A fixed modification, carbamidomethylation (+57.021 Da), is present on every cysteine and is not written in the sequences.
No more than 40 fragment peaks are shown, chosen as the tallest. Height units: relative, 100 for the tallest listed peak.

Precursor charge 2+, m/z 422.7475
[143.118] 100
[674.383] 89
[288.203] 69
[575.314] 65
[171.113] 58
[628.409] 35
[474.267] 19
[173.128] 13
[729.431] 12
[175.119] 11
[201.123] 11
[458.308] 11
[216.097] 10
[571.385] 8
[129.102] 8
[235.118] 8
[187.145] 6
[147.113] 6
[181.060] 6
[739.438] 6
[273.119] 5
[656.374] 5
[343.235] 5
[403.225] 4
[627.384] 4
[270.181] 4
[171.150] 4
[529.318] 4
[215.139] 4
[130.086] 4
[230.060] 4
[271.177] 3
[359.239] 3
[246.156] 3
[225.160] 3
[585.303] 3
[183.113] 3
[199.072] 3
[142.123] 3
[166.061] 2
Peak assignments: 175.119 y1 +R, 288.203 y2 +L, 403.225 y3 +D, 474.267 y4 +A, 575.314 y5 +T, 674.383 y6 +V, 171.113 b2 +AV, 270.181 b3 +V, 271.177 y2-NH3, 656.374 y6-H2O, 143.118 a2, 173.128 VT-CO internal, 183.113 VT-H2O internal, 201.123 VT internal
Best match: AVVTADLR, confident, 99%
Theoretical neutral mass: 843.4814 Da; Bond coverage: 6 of 7; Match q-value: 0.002; Specificity: one end was not made by the enzyme; Order not fixed by the main ion series: A1-V2

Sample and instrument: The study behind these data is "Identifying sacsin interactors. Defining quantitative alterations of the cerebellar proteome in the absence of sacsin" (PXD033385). The study's record names Homo sapiens and Mus musculus. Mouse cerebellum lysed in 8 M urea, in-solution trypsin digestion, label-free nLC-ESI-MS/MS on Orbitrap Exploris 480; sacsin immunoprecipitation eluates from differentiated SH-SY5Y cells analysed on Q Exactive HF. Sample details: strain: C57BL/6; material: cerebellum; genotype: wild type; extract: whole tissue lysate (8 M urea); method: Orbitrap Exploris 480. Protein cleavage by trypsin. Acquired with HCD fragmentation.